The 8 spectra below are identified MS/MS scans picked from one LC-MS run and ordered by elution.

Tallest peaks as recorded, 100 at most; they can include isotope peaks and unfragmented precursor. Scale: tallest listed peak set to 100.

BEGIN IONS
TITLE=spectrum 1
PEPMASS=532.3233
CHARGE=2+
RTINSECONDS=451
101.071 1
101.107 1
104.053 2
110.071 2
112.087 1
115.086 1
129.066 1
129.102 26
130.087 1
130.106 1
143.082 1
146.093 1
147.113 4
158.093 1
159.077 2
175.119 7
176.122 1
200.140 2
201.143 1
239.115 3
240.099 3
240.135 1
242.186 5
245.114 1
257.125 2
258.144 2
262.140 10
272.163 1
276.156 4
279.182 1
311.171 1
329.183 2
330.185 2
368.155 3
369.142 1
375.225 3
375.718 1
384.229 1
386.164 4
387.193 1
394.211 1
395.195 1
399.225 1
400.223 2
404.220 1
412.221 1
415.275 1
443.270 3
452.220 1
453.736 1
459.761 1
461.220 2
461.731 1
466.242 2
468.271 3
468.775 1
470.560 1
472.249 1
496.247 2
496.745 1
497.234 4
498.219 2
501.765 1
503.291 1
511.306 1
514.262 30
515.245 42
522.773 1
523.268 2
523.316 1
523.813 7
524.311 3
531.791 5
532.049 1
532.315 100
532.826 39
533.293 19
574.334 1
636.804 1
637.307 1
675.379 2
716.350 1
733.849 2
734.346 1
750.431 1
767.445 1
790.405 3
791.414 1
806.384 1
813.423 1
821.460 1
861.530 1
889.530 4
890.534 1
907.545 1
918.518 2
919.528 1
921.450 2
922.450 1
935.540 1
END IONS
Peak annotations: 175.119: y1; 767.445: y6; 384.229: y6++; 935.540: y8; 468.271: y8++; 889.530: b8; 158.093: y1-NH3; 400.223: y3-NH3; 750.431: y6-NH3; 375.225: y6-H2O++; 375.718: y6-NH3++; 821.460: y7-NH3; 918.518: y8-NH3; 459.761: y8-NH3++; 279.182: b3-H2O; 101.107: a1; 861.530: a8; 523.316: precursor-H2O++; 523.813: precursor-NH3++; 112.087: imm(R-NH3); 176.122: y1 M+1; 468.775: y8++ M+1; 524.311: precursor-NH3++ M+1; 890.534: b8 M+1; 919.528: y8-NH3 M+1
Possible sequences:
- KPAPRPLER [fairly confident, 95%]
Theoretical neutral mass: 1062.6298 Da
Source protein: Thioredoxin domain (Amuc_1967, B2UNR4)
Taxon: Akkermansia muciniphila
Measured neutral mass: 1062.632 Da

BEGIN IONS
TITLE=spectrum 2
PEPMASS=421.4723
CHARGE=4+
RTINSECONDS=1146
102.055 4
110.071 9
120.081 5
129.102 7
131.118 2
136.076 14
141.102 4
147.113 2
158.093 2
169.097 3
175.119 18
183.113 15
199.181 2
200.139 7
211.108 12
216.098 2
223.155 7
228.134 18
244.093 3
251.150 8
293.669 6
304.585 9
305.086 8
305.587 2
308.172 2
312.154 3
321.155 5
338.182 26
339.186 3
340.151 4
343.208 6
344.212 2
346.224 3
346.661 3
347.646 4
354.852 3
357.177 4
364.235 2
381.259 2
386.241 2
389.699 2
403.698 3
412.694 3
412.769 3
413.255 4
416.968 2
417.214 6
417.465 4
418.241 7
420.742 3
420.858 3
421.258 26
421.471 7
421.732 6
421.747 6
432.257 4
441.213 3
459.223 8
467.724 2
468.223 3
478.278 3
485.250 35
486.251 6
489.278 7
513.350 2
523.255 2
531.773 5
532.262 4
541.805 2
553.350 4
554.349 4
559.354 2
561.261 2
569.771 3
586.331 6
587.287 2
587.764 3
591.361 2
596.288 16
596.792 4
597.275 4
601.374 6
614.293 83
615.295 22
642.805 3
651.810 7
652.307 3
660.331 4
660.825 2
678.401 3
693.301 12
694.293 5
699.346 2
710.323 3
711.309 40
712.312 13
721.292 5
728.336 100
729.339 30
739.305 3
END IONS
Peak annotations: 147.113: y1; 432.257: y3; 531.773: y8++; 354.852: y8+++; 596.288: y9++; 660.331: y10++; 251.150: b2; 364.235: b3; 569.771: b9++; 129.102: y1-H2O; 523.255: y8-NH3++; 587.287: y9-H2O++; 651.810: y10-NH3++; 346.224: b3-H2O; 561.261: b9-NH3++; 223.155: a2; 416.968: precursor-H2O++++; 417.214: precursor-NH3++++; 421.471: precursor++++; 102.055: imm(E); 110.071: imm(H); 417.465: precursor-NH3++++ M+1; 596.792: y9++ M+1; 652.307: y10-NH3++ M+1
Possible sequences:
- HILQECREELERK [fairly confident, 90%]
Theoretical neutral mass: 1681.8570 Da
Source protein: Phosphoenolpyruvate-protein phosphotransferase (Amuc_1756, B2UML8)
Taxon: Akkermansia muciniphila
Measured neutral mass: 1681.860 Da
Further peaks fit a co-eluting peptide: GLHVALSPAATAR/3 at m/z 421.91, with 175.119: y1; 308.172: b3; 418.241: y4; 478.278: b5; 489.278: y5; 586.331: y6; 591.361: b6

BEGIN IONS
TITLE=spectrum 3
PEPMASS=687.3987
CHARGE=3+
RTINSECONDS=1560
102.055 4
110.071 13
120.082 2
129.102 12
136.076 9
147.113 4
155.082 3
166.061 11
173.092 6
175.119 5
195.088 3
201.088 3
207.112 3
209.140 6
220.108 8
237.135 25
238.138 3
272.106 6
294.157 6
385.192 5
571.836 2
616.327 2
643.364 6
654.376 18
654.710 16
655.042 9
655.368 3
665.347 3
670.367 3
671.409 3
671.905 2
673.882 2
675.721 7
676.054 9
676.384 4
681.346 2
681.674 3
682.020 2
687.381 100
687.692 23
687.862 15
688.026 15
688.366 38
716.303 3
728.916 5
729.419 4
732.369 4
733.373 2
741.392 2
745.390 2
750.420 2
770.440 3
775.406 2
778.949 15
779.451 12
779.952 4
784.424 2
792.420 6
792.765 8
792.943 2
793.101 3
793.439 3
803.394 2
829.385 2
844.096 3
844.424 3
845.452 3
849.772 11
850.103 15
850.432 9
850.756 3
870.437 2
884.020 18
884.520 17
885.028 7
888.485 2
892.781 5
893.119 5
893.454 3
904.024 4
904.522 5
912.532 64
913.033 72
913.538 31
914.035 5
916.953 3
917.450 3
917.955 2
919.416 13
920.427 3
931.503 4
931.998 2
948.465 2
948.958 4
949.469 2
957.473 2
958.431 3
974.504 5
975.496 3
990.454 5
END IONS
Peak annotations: 175.119: y1; 750.420: y6; 673.882: y11++; 778.949: y13++; 884.020: y15++; 654.376: y17+++; 237.135: b2; 294.157: b3; 912.532: b9; 770.440: y13-NH3++; 904.024: y16-NH3++; 209.140: a2; 102.055: imm(E); 110.071: imm(H); 120.082: imm(F); 238.138: b2 M+1; 654.710: y17+++ M+1; 655.042: y17+++ M+2; 779.451: y13++ M+1; 779.952: y13++ M+2; 884.520: y15++ M+1; 885.028: y15++ M+2; 904.522: y16-NH3++ M+1; 913.538: b9 M+1
Possible sequences:
- VHGPIPLPTRIEKFSVNR [fairly confident, 90%]
Theoretical neutral mass: 2059.1691 Da
Source protein: Small ribosomal subunit protein uS10 (rpsJ, B2UMU1)
Taxon: Akkermansia muciniphila
Measured neutral mass: 2059.174 Da

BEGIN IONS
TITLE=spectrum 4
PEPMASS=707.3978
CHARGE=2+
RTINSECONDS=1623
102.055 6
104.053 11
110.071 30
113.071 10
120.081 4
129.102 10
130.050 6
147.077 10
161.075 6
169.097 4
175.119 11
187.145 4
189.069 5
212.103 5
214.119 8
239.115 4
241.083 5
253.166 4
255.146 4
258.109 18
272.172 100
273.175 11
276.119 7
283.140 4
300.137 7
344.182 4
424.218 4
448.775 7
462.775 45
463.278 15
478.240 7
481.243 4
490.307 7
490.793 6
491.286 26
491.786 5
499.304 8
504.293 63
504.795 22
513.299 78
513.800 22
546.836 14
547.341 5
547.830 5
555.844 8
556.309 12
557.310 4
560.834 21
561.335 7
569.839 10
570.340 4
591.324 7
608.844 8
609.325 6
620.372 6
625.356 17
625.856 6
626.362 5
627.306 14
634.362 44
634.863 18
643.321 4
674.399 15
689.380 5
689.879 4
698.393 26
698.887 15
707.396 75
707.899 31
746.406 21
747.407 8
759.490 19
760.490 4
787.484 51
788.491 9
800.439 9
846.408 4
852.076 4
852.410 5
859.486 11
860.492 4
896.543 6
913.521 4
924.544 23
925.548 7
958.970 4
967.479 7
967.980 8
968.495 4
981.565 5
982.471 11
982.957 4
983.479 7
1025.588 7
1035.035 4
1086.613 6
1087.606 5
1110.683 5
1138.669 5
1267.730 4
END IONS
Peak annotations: 147.077: y1; 276.119: y2; 627.306: y5; 674.399: b6; 787.484: b7; 924.544: b8; 462.775: b8++; 1025.588: b9; 513.299: b9++; 1138.669: b10; 569.839: b10++; 1267.730: b11; 634.362: b11++; 130.050: y1-NH3; 258.109: y2-H2O; 253.166: b2-NH3; 504.293: b9-H2O++; 560.834: b10-H2O++; 625.356: b11-H2O++; 759.490: a7; 896.543: a8; 1110.683: a10; 698.393: precursor-H2O++; 707.396: precursor++; 239.115: int. HT; 344.182: int. TIE; 481.243: int. HTIE; 102.055: imm(E); 110.071: imm(H); 120.081: imm(F); 463.278: b8++ M+1; 504.795: b9-H2O++ M+1; 513.800: b9++ M+1; 561.335: b10-H2O++ M+1; 570.340: b10++ M+1; 625.856: b11-H2O++ M+1; 626.362: b11-H2O++ M+2; 634.863: b11++ M+1; 707.899: precursor++ M+1; 760.490: a7 M+1; 788.491: b7 M+1; 925.548: b8 M+1
Possible sequences:
- LRSGLFIHTIEQ [confident, 99%]
Theoretical neutral mass: 1412.7776 Da
Source protein: DUF1015 domain-containing protein (Amuc_0704, B2UQ06)
Taxon: Akkermansia muciniphila
Measured neutral mass: 1412.781 Da
Further peaks fit a co-eluting peptide: AAAINIIPTTTGAAK/2 at m/z 706.91, with 214.119: b3; 746.406: y8; 859.486: y9; 1086.613: y11

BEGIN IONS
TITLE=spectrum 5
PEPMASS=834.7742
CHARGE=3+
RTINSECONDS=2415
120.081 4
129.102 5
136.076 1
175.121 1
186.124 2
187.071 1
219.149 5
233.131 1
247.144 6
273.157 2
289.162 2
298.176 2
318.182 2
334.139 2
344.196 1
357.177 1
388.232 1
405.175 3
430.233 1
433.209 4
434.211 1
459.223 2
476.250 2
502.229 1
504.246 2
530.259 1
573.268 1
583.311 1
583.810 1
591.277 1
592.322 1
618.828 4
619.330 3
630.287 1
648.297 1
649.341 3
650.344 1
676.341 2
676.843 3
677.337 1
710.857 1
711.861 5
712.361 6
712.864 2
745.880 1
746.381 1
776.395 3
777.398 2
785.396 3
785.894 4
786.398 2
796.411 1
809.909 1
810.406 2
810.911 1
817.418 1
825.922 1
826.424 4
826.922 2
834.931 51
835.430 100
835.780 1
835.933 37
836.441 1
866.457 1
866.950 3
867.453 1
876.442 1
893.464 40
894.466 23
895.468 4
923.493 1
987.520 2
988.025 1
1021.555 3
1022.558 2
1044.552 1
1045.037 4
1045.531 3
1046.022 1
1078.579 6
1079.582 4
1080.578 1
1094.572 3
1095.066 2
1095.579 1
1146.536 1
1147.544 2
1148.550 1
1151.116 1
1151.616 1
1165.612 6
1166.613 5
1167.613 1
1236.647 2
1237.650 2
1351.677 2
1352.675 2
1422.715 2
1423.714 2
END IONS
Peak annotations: 175.121: y1; 745.880: y14++; 809.909: y15++; 866.457: y16++; 1044.552: y19++; 712.361: y6-H2O; 357.177: y6-NH3++; 826.424: y7-H2O; 298.176: b3-H2O; 136.076: imm(Y); 746.381: y14++ M+1
Possible sequences:
- TTLVDQLLQAGGAYRANQAVQER [fairly confident, 90%]
Theoretical neutral mass: 2501.2986 Da
Source protein: Large ribosomal subunit assembly factor BipA (bipA, B2UQ24)
Taxon: Akkermansia muciniphila
Measured neutral mass: 2501.301 Da

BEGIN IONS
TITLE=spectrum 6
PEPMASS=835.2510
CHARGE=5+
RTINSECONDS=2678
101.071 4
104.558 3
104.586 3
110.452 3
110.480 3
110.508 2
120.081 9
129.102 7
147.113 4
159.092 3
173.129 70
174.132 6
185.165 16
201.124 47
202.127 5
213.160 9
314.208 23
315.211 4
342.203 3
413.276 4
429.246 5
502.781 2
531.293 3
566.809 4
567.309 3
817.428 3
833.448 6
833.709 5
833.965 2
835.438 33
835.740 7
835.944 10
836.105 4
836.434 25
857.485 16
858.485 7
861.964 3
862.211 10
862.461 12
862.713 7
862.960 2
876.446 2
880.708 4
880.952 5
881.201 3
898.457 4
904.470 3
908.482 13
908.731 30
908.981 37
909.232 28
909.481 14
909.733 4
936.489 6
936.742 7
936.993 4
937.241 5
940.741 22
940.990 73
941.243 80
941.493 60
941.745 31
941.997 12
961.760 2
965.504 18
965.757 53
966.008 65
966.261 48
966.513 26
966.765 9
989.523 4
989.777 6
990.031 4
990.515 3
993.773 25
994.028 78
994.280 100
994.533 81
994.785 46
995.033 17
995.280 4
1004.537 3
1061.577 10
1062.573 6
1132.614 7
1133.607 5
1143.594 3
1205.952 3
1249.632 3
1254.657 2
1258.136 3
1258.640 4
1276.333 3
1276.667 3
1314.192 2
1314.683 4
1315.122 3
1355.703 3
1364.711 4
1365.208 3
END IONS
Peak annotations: 147.113: y1; 857.485: y8; 429.246: y8++; 502.781: y9++; 1061.577: y10; 531.293: y10++; 1132.614: y11; 566.809: y11++; 201.124: b2; 314.208: b3; 413.276: b4; 833.448: b21+++; 129.102: y1-H2O; 173.129: a2; 342.203: int. LVE; 101.071: imm(Q); 120.081: imm(F); 159.092: imm(W); 174.132: a2 M+1; 202.127: b2 M+1; 315.211: b3 M+1; 567.309: y11++ M+1; 858.485: y8 M+1; 1062.573: y10 M+1
Possible sequences:
- TVLVEWDETSPRPYSRLNLIQGTLGTLAGFPTRVAGEK [fairly confident, 90%]
Theoretical neutral mass: 4171.2066 Da
Source protein: Glycosyl hydrolase family 109 protein 1 (Amuc_0017, B2UL75)
Taxon: Akkermansia muciniphila
Measured neutral mass: 4171.219 Da

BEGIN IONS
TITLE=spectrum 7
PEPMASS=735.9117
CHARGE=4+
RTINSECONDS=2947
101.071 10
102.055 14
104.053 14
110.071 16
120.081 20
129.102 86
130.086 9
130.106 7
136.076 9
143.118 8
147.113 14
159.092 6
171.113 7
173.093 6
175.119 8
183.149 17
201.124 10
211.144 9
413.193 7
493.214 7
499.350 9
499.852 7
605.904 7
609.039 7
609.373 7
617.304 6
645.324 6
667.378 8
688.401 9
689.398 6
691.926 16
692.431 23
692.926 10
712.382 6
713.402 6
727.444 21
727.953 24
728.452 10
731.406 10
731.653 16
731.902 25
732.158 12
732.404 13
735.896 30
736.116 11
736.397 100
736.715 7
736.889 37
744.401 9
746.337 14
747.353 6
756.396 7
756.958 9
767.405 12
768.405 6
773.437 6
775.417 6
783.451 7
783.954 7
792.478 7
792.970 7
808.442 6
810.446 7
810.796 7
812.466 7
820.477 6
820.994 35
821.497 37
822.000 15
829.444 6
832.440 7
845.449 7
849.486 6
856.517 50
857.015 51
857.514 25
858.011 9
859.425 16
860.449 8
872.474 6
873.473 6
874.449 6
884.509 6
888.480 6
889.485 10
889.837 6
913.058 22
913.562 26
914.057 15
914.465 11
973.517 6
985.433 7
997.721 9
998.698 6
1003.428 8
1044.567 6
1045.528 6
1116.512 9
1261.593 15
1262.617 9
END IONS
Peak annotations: 147.113: y1; 756.958: y14++; 792.478: y15++; 820.994: y16++; 856.517: y17++; 913.058: y18++; 609.039: y18+++; 810.446: y24+++; 413.193: b3; 1003.428: b9; 1116.512: b10; 129.102: y1-H2O; 130.086: y1-NH3; 493.214: b9-H2O++; 101.071: a1; 731.406: precursor-H2O++++; 731.653: precursor-NH3++++; 104.053: imm(M); 110.071: imm(H); 120.081: imm(F); 130.106: y1-H2O M+1; 609.373: y18+++ M+1; 731.902: precursor-NH3++++ M+1; 732.158: precursor-NH3++++ M+2; 732.404: precursor-NH3++++ M+3; 821.497: y16++ M+1; 822.000: y16++ M+2; 857.015: y17++ M+1; 857.514: y17++ M+2; 858.011: y17++ M+3; 913.562: y18++ M+1; 914.057: y18++ M+2
Possible sequences:
- QFHVTGMDSLLAGAIATRADAIRTALLK [fairly confident, 90%]
Theoretical neutral mass: 2939.6015 Da
Source protein: Uncharacterized protein (Amuc_1945, B2UNP2)
Taxon: Akkermansia muciniphila
Measured neutral mass: 2939.618 Da

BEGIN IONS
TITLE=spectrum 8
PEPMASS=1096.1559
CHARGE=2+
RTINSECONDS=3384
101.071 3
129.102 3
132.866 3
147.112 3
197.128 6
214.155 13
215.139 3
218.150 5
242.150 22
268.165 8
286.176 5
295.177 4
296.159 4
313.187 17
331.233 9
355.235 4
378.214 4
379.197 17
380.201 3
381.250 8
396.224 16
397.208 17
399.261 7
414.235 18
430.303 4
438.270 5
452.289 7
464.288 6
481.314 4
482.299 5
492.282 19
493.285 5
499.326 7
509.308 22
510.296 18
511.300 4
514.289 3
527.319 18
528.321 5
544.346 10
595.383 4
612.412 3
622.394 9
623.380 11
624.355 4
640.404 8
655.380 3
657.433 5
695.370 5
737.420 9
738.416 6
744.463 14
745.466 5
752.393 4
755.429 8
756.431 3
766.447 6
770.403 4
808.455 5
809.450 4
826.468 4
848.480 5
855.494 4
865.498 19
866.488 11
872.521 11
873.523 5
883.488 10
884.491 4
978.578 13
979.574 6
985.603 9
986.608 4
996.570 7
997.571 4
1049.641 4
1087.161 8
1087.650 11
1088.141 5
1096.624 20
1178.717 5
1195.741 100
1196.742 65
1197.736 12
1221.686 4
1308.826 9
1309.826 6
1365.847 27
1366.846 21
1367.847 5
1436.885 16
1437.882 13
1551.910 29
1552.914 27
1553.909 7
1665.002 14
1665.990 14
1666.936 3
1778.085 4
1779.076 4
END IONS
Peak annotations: 147.112: y1; 218.150: y2; 331.233: y3; 430.303: y4; 544.346: y5; 657.433: y6; 744.463: y7; 872.521: y8; 985.603: y9; 1195.741: y11; 1308.826: y12; 1365.847: y13; 1436.885: y14; 1551.910: y15; 1665.002: y16; 1778.085: y17; 242.150: b2; 313.187: b3; 414.235: b4; 527.319: b5; 640.404: b6; 755.429: b7; 826.468: b8; 883.488: b9; 996.570: b10; 129.102: y1-H2O; 855.494: y8-NH3; 1178.717: y11-NH3; 295.177: b3-H2O; 296.159: b3-NH3; 396.224: b4-H2O; 397.208: b4-NH3; 509.308: b5-H2O; 510.296: b5-NH3; 622.394: b6-H2O; 623.380: b6-NH3; 737.420: b7-H2O; 808.455: b8-H2O; 101.071: a1; 214.155: a2; 499.326: a5; 612.412: a6; 1087.161: precursor-H2O++; 1087.650: precursor-NH3++; 197.128: int. TL-H2O; 215.139: int. TL; 268.165: int. GLP; 286.176: int. LAT; 355.235: int. LLQ; 381.250: int. GLPL; 399.261: int. LATL; 452.289: int. PLLQ; 511.300: b5-NH3 M+1; 528.321: b5 M+1; 738.416: b7-H2O M+1; 745.466: y7 M+1; 756.431: b7 M+1; 873.523: y8 M+1; 884.491: b9 M+1; 986.608: y9 M+1; 997.571: b10 M+1; 1196.742: y11 M+1; 1197.736: y11 M+2; 1309.826: y12 M+1; 1366.846: y13 M+1; 1367.847: y13 M+2; 1437.882: y14 M+1; 1552.914: y15 M+1; 1553.909: y15 M+2; 1779.076: y17 M+1
Possible sequences:
- QLATLIDAGLPLLQSLNVLAK [confident, 99%]
Theoretical neutral mass: 2190.2988 Da
Source protein: Type II secretion system protein (Amuc_1584, B2ULL7)
Taxon: Akkermansia muciniphila
Measured neutral mass: 2190.297 Da

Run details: The sample was prepared from Akkermansia muciniphila ATCC BAA-835. The sample: strain: MucT (ATCC BAA-835); material: cells; medium: basal medium; treatment: vehicle control; time: 12 h. Peptides were generated by digestion with trypsin. How were the spectra acquired? On Orbitrap Exploris 480, using HCD.